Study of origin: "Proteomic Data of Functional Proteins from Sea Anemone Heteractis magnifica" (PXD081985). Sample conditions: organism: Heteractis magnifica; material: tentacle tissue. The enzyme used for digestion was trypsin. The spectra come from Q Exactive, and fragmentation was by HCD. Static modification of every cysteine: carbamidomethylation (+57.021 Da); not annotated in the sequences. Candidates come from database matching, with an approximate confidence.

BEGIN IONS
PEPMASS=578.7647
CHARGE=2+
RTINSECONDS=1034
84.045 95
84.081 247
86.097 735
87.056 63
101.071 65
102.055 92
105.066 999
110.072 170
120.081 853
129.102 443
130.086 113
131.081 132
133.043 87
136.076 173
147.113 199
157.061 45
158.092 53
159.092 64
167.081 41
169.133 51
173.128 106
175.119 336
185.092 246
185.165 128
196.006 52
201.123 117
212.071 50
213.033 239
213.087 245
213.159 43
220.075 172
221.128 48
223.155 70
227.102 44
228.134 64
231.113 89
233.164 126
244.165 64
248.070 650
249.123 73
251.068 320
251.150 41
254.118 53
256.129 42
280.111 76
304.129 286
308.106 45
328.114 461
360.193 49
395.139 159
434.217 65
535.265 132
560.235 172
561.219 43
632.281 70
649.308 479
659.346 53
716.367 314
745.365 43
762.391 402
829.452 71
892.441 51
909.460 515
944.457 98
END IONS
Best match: SCFINTCVR
ID confidence: 99%
Mods: only the fixed ones
Elemental formula: C47H77N15O15S2
Theoretical neutral mass: 1155.5165 Da
Mass error: -1.4 ppm
Intensity explained: 43%
Bonds covered: 6 of 8
Residues the ladder does not order: S1-C2, C7-V8
Ions assigned:
  86.10 imm L/I
  87.06 imm N
  120.08 imm F
  133.04 imm C(cam)
  158.09 y1-NH3
  175.12 y1
  220.08 a2
  228.13 int. IN
  248.07 b2
  280.11 int. CF-CO
  308.11 int. CF
  395.14 b3
  434.22 y3
  535.27 y4
  632.28 y5-NH3
  649.31 y5
  745.37 y6-NH3
  762.39 y6
  892.44 y7-NH3
  909.46 y7